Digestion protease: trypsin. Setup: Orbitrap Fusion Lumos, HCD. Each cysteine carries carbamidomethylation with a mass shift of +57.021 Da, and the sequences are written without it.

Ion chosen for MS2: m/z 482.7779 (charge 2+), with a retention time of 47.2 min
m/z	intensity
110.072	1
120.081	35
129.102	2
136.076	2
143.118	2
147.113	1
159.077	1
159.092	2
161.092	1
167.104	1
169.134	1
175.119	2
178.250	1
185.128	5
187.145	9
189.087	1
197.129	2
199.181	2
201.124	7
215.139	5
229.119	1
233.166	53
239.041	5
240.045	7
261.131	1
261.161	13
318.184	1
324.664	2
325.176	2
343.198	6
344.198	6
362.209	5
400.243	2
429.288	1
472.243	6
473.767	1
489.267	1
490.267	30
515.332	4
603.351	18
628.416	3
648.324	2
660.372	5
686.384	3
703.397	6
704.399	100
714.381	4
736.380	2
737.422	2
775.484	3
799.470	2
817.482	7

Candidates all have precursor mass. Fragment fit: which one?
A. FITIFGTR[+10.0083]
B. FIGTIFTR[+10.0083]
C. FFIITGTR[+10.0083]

A, i.e. FITIFGTR[+10.0083].

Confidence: 99%
Assignments:
mz,ion
185.13,y1
343.20,y3
490.27,y4
603.35,y5
704.40,y6
817.48,y7
261.16,b2
362.21,b3
686.38,y6-H2O
799.47,y7-H2O
400.24,y7-H2O²⁺
344.20,b3-H2O
233.17,a2
159.08,int GT
187.15,int IT-CO
197.13,int IT-H2O
215.14,int IT
318.18,int IFG
120.08,immonium F